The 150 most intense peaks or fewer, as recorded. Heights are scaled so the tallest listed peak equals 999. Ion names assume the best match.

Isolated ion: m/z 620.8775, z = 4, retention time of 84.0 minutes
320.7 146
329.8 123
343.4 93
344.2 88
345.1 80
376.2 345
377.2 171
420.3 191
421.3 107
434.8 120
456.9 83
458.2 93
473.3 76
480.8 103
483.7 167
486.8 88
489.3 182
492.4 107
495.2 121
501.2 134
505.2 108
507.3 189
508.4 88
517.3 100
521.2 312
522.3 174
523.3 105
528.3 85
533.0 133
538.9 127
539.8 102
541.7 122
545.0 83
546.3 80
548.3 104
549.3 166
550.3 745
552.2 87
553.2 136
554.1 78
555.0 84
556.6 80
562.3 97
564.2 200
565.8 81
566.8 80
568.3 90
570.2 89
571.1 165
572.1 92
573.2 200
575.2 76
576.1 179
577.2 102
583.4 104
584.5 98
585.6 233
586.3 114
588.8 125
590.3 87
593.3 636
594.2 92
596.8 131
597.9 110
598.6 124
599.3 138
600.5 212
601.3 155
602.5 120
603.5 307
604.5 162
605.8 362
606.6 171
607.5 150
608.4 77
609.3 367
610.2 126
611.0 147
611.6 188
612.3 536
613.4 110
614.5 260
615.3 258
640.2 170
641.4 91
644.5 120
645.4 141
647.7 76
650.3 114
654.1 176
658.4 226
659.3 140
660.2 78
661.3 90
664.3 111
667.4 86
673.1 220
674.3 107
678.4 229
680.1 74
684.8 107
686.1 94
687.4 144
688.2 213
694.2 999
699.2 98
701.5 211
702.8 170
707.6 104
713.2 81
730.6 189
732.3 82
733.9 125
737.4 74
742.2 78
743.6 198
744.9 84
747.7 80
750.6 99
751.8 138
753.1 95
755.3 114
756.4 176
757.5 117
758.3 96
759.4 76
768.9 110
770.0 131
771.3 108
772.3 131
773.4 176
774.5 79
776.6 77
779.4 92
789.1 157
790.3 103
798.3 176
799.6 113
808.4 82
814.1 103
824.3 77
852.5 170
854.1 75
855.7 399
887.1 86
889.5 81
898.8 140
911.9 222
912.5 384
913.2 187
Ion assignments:
| m/z | ion |
|---|---|
| 521.2 | y5 |
| 658.4 | y6 +H |
| 771.3 | y7 +L |
| 573.2 | b3 +[TMT6plex]-TEI |
| 773.4 | b5 +LS |
| 694.2 | b8++ +LE[Methyl]K[TMT6plex] |
| 855.7 | b11++ +PLL |
| 912.5 | b12++ +L |
| 774.5 | b5 13C |
Suggested sequence: [TMT6plex]-TEILSLE[Methyl]K[TMT6plex]PLLLHTGMGR [85%]
Molecular formula: C106[13C]8H196N26[15N]2O30S
Precursor error: +8.3 ppm
Matched intensity: 13%
Bond coverage: 6 of 17
From protein: NIF3-like protein 1 (NIF3L1, Q9GZT8)
Protein's organism: Homo sapiens

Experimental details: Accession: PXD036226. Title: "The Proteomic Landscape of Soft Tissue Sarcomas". Material from Homo sapiens was analysed. Sample conditions: material: formalin-fixed paraffin-embedded tumour tissue; clinical group: soft tissue sarcoma; mixed: 10 sarcoma patient samples plus pooled reference; fraction: high-pH fraction 05. Protein cleavage by trypsin. Instrument and fragmentation method: Orbitrap Fusion Lumos, CID. Fragment tolerance: 0.5 m/z.